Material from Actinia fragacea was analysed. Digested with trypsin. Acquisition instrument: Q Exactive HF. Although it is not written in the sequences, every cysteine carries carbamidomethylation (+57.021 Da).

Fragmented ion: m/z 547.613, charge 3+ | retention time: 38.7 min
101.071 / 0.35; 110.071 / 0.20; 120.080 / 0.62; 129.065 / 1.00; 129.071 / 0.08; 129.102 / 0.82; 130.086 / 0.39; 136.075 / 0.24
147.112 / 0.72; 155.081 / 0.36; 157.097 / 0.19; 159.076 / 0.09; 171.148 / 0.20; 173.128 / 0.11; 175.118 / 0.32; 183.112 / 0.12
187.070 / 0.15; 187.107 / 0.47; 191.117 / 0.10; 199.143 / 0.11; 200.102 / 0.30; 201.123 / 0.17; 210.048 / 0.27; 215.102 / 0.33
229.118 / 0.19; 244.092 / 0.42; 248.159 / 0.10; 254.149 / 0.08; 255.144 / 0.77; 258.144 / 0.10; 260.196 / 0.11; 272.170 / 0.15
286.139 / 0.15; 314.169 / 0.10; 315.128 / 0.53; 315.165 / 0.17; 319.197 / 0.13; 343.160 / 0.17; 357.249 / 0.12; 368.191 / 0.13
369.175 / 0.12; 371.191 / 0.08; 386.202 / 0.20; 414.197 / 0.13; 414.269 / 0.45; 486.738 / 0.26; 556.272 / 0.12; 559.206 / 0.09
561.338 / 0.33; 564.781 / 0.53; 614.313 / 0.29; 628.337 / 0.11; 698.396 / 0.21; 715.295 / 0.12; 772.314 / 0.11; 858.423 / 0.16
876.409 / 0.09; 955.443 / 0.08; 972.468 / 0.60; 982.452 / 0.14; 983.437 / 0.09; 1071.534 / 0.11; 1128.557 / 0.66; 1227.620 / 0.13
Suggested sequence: AGADVVGVNCHFGPIK (0.99)
Modifications: only the fixed ones | Molecular formula: C72H113N21O21S | Theoretical neutral mass: 1639.8141 Da | Intensity explained: 75% | Bond coverage: 14 of 15 | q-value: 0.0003 | Residues the ladder does not order: A1-G2
Fragment ions: 129.065 -> b2 | 129.102 -> y1-H2O | 147.112 -> y1 | 1128.557 -> y10 | 120.080 -> immonium F | 972.468 -> y8 | 315.128 -> b4 | 564.781 -> y10 2+ | 187.107 -> internal DV-CO | 414.269 -> y4 | 244.092 -> internal GAD | 130.086 -> y1-NH3 | 155.081 -> internal GP | 101.071 -> a2 | 215.102 -> internal DV | 561.338 -> y5 | 200.102 -> b3 | 614.313 -> y11 2+ | 486.738 -> y8 2+ | 698.396 -> y6 | 386.202 -> a5 | 171.148 -> internal VV-CO | 110.071 -> immonium H | 157.097 -> internal VG | 343.160 -> internal GADV | 858.423 -> y7 | 187.070 -> internal AD | 286.139 -> internal ADV | 414.197 -> b5 | 1227.620 -> y11 | 556.272 -> y10-NH3 2+ | 357.249 -> y3 | 199.143 -> internal VV | 260.196 -> y2 | 1071.534 -> y9 | 314.169 -> internal DVV | 559.206 -> internal NCHF | 159.076 -> internal AD-CO | 955.443 -> y8-NH3 | 371.191 -> internal DVVG